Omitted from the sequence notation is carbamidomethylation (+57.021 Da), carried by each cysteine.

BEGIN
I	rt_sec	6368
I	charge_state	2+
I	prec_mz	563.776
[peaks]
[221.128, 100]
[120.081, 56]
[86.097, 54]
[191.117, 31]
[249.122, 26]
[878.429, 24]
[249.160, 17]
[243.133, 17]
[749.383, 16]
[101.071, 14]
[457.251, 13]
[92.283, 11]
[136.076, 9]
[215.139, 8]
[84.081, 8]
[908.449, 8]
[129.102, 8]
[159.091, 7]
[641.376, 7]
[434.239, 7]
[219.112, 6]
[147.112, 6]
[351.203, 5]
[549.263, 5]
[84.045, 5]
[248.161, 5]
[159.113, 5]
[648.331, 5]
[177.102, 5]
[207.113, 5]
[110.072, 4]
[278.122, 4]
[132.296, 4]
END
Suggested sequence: TFETVDWTK
How sure: 99%
Theoretical neutral mass: 1125.5342 Da
Explained intensity: 55%
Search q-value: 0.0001
Neutral mass: 1125.537 Da
Order not fixed by the main ion series: T1-F2
Explained peaks: 221.128 -> a2; 120.081 -> Imm-F; 249.122 -> b2; 878.429 -> y7; 749.383 -> y6; 84.081 -> Imm-K-NH3; 129.102 -> y1-H2O; 159.091 -> Imm-W; 434.239 -> y3; 147.112 -> y1; 549.263 -> y4; 84.045 -> Imm-E-H2O; 248.161 -> y2; 648.331 -> y5

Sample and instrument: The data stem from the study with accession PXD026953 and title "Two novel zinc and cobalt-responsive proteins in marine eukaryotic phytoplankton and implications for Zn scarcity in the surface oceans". Recorded for this sample: organism: Thalassiosira pseudonana; strain: CCMP1335; material: whole cells; treatment: zinc added (no cobalt); time: log phase; medium: EDTA-buffered trace metal seawater medium. Peptides were generated by digestion with trypsin. Which instrument? Q Exactive.